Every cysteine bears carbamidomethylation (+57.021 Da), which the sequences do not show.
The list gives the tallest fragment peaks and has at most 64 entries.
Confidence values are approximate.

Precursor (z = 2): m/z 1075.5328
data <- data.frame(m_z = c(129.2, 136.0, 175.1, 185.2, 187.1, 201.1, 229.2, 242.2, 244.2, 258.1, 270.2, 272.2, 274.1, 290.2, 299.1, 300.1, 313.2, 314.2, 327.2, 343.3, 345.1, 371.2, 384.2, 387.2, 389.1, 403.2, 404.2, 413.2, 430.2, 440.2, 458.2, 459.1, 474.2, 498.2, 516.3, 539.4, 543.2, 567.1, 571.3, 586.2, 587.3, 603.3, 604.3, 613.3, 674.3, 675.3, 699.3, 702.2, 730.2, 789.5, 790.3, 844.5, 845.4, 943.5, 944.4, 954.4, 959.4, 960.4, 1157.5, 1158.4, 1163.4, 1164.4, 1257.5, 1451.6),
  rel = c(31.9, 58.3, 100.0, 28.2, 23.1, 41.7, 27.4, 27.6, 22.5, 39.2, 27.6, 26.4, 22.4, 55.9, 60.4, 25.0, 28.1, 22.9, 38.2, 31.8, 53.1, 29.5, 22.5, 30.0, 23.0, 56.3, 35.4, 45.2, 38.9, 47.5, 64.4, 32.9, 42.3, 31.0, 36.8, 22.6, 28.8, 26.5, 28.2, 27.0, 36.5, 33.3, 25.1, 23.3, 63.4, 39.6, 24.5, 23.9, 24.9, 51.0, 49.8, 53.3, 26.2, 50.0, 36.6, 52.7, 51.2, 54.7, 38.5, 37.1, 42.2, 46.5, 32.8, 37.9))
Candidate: LSGEALQ[Deamidated]GTEGFGIDASILDR
Confidence: weak, 40%
Lower-ranked matches: another sequence or form, weak, 60%
Annotated peaks: 175.1 y1, 201.1 b2, 258.1 b3, 272.2 y2-H2O, 290.2 y2, 387.2 b4, 403.2 y3, 430.2 a5, 440.2 b5-H2O, 458.2 b5, 516.3 y4, 543.2 a6, 571.3 b6, 586.2 y5-NH3, 603.3 y5, 674.3 y6, 789.5 y7, 959.4 y9, 1163.4 y11

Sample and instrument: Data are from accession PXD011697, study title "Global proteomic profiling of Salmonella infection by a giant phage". The sample was taken from Salmonella phage SPN3US. Sample conditions: material: cells; medium: M9CA medium with glucose. Proteins were proteolysed with trypsin. Note that the instrument was Orbitrap Fusion Lumos. Fragment m/z values are accurate only to about 0.5.